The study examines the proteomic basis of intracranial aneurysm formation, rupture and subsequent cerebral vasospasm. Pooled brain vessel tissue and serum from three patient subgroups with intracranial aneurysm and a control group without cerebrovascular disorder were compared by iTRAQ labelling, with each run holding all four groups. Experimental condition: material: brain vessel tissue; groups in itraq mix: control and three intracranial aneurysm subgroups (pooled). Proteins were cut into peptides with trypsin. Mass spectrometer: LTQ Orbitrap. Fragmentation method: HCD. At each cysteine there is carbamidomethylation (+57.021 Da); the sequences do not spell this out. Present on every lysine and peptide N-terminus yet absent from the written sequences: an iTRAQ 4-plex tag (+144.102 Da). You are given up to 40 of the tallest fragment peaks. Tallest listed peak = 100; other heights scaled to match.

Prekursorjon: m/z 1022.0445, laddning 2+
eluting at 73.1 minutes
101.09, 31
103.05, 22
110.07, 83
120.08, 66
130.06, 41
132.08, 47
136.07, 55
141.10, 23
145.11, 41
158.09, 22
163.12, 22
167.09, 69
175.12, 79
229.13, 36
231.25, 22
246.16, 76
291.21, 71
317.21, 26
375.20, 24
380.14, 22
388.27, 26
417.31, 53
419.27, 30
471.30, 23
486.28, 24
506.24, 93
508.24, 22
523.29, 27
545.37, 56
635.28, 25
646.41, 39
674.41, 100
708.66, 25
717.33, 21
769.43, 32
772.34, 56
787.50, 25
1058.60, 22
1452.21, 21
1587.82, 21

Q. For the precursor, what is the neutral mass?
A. (m/z − 1.00728) × 2 = 2042.074 Da.

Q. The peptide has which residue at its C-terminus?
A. R, that is, arginine.

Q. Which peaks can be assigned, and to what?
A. {"imm H": 110.07, "whole tag": 145.11, "y1-17": 158.09, "y1": 175.12, "y2-17": 229.13, "y2": 246.16, "y3": 375.20, "b1": 417.31, "y4": 506.24, "b2": 545.37, "y5": 635.28, "a3": 646.41, "b3": 674.41, "b10(2+)": 769.43, "y6": 772.34, "b4": 787.50}

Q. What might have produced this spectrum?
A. KQELEEILHEMEAR
Confidence in the match: 99%
Lower-ranked matches: none close

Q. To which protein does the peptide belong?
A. Myosin-11 (MYH11, P35749), residues 917 to 930.